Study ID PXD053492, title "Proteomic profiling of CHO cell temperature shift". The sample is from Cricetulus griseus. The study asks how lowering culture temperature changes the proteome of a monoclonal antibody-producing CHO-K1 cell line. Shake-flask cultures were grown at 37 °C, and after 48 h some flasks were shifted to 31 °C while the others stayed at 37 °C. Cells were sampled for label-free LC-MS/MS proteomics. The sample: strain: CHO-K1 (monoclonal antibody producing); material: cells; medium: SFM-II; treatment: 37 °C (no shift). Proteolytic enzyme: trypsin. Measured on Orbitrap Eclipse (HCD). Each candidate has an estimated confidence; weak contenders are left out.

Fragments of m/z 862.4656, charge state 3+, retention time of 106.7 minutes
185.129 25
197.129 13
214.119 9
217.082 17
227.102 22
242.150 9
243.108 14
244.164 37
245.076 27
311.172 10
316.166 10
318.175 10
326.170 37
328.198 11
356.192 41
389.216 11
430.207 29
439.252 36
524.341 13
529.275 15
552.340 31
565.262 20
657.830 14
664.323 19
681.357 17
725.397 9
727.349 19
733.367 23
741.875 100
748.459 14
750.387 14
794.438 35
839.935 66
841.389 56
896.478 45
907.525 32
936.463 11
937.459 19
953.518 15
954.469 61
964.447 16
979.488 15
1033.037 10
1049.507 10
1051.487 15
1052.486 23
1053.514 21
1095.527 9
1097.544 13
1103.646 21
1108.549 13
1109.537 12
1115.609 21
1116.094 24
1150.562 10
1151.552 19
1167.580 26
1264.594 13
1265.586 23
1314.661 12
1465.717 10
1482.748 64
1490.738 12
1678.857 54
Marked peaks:
318.175: y3
389.216: y4
727.349: y8
841.389: y9
954.469: y10
1167.580: y12
1314.661: y13
657.830: y13^2+
1482.748: y15
741.875: y15^2+
1678.857: y17
839.935: y17^2+
896.478: y18^2+
1115.609: y22^2+
185.129: b2
242.150: b3
356.192: b4
681.357: b7
794.438: b8
907.525: b9
1103.646: b11
936.463: y10-H2O
937.459: y10-NH3
1150.562: y12-NH3
1465.717: y15-NH3
733.367: y15-NH3^2+
565.262: b6-NH3
664.323: b7-NH3
328.198: a4
197.129: internal PV
214.119: internal NV
227.102: internal PE
243.108: internal AGN
316.166: internal PAF
326.170: internal PEV
430.207: internal PAFN
439.252: internal PEVI
529.275: internal PAFNV
552.340: internal PEVIL
Ranked matches: {"LAGNPEVILPVPAFNVINGGSHAGNK": "99%"}
Theoretical neutral mass: 2584.3762 Da | Mass error: -0.5 ppm | Share of listed intensity explained: 73% | Backbone bonds with an ion: 14 of 25 | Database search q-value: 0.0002 | Precursor neutral mass: 2584.375 Da | Specificity: one end was not made by the enzyme | Order not fixed by the main ion series: L1-A2, P5-V7, P10-V11, P12-A13, N15-V16, G19-H22, G24-K26